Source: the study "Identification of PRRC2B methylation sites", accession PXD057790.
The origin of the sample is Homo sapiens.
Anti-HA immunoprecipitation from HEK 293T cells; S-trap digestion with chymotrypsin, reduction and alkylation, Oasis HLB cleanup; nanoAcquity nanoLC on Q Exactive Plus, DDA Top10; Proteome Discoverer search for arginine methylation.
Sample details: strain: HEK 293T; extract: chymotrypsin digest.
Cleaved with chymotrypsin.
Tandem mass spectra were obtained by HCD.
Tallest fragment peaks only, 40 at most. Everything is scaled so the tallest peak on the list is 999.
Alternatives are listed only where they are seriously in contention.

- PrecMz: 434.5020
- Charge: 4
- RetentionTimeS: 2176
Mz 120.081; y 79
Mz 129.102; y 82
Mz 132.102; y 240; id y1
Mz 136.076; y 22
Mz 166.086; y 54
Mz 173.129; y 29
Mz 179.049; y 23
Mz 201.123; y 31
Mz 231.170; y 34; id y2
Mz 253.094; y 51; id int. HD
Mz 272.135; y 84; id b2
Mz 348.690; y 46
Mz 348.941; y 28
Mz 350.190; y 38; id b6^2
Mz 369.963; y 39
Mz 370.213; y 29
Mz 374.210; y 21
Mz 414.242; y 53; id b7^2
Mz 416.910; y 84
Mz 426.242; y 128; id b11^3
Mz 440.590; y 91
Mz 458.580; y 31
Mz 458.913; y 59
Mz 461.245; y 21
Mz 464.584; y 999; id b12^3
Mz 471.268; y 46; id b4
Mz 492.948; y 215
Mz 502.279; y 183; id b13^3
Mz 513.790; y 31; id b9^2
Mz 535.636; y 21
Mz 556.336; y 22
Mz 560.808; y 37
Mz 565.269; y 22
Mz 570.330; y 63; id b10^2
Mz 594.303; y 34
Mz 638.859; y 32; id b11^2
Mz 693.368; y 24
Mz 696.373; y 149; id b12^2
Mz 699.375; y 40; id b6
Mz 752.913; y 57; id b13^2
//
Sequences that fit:
1. RDAKLDKAQIHDLVL (99%)
PTMs: none; Chemical formula: C76H131N23O23; Calculated monoisotopic mass: 1733.9788 Da; Species: Homo sapiens; Residues the ladder does not order: R1-D2, A3-K4, L5-D6, A8-Q9